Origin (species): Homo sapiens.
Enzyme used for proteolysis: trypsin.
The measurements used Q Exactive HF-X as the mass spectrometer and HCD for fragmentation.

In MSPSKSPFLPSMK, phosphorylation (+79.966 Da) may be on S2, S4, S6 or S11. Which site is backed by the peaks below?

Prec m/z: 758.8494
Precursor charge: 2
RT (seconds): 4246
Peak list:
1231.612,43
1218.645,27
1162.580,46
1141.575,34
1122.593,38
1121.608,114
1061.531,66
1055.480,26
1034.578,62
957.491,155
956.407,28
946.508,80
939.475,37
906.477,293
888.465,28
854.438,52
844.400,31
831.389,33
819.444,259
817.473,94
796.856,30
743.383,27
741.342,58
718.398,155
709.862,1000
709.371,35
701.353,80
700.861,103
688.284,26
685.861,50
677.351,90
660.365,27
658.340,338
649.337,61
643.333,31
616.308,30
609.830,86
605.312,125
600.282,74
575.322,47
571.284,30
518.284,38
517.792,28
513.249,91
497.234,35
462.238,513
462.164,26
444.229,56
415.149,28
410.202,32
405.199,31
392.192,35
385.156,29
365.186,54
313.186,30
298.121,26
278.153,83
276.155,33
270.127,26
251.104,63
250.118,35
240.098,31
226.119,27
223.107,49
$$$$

It is S2, and not S4, that fits y(11)^2 at 609.830, y(10) at 1121.608 and y(11) at 1218.645. The ions y(11)^2 at 609.830, y(8) at 906.477 and y(10) at 1121.608 fit S2 and not S6. A modification at S2 accounts for y(4) at 462.238, y(7) at 819.444 and y(8) at 906.477, whereas one at S11 does not. The modified site is S2, giving MS(+79.97)PSKSPFLPSMK.

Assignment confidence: 99%
Interpreted peaks: {"278.153": "y(2)", "298.121": "b(3)-H3PO4", "313.186": "internal PSK", "365.186": "y(3)", "385.156": "b(4)-H3PO4", "444.229": "y(4)-H2O", "462.238": "y(4)", "513.249": "b(5)-H3PO4", "517.792": "y(9)^2", "571.284": "b(11)-H3PO4^2", "575.322": "y(5)", "600.282": "b(6)-H3PO4", "609.830": "y(11)^2", "709.862": "precursor-H3PO4^2", "819.444": "y(7)", "844.400": "b(8)-H3PO4", "888.465": "y(8)-H2O", "906.477": "y(8)", "957.491": "b(9)-H3PO4", "1034.578": "y(9)", "1121.608": "y(10)", "1141.575": "b(11)-H3PO4", "1218.645": "y(11)"}